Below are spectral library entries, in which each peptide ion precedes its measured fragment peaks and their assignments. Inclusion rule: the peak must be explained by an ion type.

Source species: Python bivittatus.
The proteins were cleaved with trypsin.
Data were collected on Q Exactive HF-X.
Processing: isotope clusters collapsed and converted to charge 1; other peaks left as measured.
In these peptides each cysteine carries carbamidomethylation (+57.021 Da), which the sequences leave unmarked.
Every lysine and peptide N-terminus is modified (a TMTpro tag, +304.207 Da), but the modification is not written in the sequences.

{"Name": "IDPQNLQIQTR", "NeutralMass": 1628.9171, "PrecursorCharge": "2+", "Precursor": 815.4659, "peakList": [
  {"mass": 158.092, "h": 12, "annotation": "y1-NH3"},
  {"mass": 175.119, "h": 43, "annotation": "y1"},
  {"mass": 276.166, "h": 12, "annotation": "y2"},
  {"mass": 305.214, "h": 49, "annotation": "tag ion"},
  {"mass": 340.161, "h": 15, "annotation": "internal PQN"},
  {"mass": 390.304, "h": 56, "annotation": "a1"},
  {"mass": 404.225, "h": 19, "annotation": "y3"},
  {"mass": 418.299, "h": 95, "annotation": "b1"},
  {"mass": 453.246, "h": 14, "annotation": "internal PQNL"},
  {"mass": 517.310, "h": 16, "annotation": "y4"},
  {"mass": 533.326, "h": 349, "annotation": "b2"},
  {"mass": 581.305, "h": 19, "annotation": "internal PQNLQ"},
  {"mass": 645.368, "h": 19, "annotation": "y5"},
  {"mass": 694.389, "h": 14, "annotation": "internal PQNLQI"},
  {"mass": 872.480, "h": 20, "annotation": "b5"},
  {"mass": 872.487, "h": 40, "annotation": "y7"},
  {"mass": 985.563, "h": 36, "annotation": "b6"},
  {"mass": 1080.580, "h": 43, "annotation": "y9-NH3"},
  {"mass": 1097.606, "h": 999, "annotation": "y9"},
  {"mass": 1113.623, "h": 26, "annotation": "b7"},
  {"mass": 1195.608, "h": 11, "annotation": "y10-NH3"},
  {"mass": 1212.634, "h": 70, "annotation": "y10"},
  {"mass": 1629.924, "h": 547, "annotation": "p"}
]}
Match confidence: almost certain